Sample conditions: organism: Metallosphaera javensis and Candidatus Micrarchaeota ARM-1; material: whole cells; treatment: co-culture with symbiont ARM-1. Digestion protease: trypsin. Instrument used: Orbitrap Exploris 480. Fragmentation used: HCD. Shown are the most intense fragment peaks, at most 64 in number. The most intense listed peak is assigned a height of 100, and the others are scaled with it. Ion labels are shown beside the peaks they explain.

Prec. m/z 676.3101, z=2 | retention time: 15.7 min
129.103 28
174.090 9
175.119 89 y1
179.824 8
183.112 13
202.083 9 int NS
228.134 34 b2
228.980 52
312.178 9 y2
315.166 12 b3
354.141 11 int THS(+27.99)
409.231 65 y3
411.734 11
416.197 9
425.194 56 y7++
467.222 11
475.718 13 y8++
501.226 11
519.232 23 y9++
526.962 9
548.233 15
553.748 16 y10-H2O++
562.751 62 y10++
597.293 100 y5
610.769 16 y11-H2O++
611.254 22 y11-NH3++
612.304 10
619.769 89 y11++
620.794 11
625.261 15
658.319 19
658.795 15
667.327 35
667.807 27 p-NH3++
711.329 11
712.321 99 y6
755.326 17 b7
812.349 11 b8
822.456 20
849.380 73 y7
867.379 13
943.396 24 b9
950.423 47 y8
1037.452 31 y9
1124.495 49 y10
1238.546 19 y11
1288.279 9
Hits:
1. INSSTHS(+27.99)GMPHR (strong)
Calculated mass: 1350.6099 Da
Mass error: -3.1 ppm
Explained intensity: 75%
Neutral mass: 1350.606 Da
Residues the ladder does not order: none